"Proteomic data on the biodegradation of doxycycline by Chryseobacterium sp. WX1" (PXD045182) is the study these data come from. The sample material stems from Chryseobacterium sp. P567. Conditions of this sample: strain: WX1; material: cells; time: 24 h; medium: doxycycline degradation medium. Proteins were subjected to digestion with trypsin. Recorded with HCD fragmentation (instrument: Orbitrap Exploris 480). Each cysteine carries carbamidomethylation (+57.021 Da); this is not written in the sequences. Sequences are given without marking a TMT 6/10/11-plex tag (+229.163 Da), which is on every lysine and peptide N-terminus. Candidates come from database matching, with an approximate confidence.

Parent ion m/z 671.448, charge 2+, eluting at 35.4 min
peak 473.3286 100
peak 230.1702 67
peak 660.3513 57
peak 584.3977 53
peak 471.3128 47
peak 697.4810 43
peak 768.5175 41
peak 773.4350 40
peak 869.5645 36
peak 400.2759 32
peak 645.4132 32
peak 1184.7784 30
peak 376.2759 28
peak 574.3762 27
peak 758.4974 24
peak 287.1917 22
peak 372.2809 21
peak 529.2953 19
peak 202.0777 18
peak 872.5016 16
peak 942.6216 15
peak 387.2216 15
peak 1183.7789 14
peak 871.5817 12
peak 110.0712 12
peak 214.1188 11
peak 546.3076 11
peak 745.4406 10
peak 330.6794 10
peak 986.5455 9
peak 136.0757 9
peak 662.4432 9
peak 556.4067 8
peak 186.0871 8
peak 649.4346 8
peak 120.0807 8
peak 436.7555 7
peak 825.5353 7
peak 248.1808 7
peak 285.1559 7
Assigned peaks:
230.17 whole tag
287.19 b1
372.28 a2
376.28 y1
400.28 b2
471.31 b3
473.33 y2
574.38 y3
584.40 b4
645.41 y4
662.44 precursor-H2O^2
697.48 b5
758.50 y5
768.52 b6
869.56 b7
871.58 y6
942.62 y7
Sequence: GIALLATPK
Probability correct: 99%
Formula: C57[13C]8H114N12[15N]2O15; Theoretical neutral mass: 1340.8797 Da; Intensity explained: 64%; Bonds covered: 8 of 8; Neutral mass: 1340.881 Da; Order not shown by the fragments: none